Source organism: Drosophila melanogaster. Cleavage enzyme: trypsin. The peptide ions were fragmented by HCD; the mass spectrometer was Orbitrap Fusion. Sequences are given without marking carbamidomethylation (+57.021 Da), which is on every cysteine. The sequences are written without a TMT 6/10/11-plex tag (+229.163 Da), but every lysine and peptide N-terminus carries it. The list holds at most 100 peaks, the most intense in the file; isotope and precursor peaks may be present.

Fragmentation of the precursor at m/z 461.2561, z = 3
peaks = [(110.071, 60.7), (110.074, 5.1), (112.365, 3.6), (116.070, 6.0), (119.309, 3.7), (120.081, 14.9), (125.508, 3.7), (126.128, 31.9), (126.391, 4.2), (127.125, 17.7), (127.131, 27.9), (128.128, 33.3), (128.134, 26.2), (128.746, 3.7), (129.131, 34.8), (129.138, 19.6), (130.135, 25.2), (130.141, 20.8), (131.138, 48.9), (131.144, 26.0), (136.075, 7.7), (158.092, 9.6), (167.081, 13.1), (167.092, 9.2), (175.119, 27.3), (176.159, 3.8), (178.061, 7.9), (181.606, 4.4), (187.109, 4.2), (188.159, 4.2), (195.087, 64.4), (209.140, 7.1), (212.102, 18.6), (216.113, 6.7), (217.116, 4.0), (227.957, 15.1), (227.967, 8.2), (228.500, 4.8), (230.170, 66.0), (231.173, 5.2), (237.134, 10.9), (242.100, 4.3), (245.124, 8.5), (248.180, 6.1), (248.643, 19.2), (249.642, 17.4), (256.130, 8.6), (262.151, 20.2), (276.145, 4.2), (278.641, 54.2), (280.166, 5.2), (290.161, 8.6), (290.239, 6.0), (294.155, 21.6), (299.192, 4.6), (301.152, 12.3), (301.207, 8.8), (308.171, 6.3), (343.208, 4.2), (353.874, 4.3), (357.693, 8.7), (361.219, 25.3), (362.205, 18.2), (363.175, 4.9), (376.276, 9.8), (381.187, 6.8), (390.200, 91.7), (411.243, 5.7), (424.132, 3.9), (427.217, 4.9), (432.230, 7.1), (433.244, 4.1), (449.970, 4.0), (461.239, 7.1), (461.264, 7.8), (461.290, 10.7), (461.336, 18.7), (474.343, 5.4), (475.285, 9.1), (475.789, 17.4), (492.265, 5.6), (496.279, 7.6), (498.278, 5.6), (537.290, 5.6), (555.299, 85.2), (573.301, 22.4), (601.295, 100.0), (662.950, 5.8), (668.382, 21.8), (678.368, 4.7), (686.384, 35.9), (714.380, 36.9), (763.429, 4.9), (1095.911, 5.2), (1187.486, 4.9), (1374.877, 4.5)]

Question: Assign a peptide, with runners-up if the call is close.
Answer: CPNLIGHVSR (99%)

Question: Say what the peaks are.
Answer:
ion	m/z
y1	175.119
y2	262.151
y3	361.219
y4	498.278
y4^2	249.642
y5	555.299
y6	668.382
b1	390.200
b3	601.295
b4	714.380
y1-NH3	158.092
y2-NH3	245.124
y3-H2O	343.208
y5-H2O	537.290
a1	362.205
a3	573.301
a4	686.384
int GH-CO	167.092
int VS	187.109
int GH	195.087
int HV-CO	209.140
int PN	212.102
int HV	237.134
int GHV	294.155
int IGH	308.171
int GHVS	381.187
imm H	110.071
cleaved tag	230.170
reporter	126.128
reporter	127.125
reporter	127.131
reporter	128.128
reporter	128.134
reporter	129.131
reporter	129.138
reporter	130.135
reporter	130.141
reporter	131.138
reporter	131.144
cleaved tag isotope	231.173

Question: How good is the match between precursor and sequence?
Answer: Taking 461.2572 as the calculated m/z, the error equals -2.5 ppm.

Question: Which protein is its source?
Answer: Failed axon connections (fax, Q95RI5), residues 332 to 341 (other genes whose proteins hold it: 1).

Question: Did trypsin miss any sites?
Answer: Count: 0.

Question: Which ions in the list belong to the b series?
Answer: b1, b3 and b4.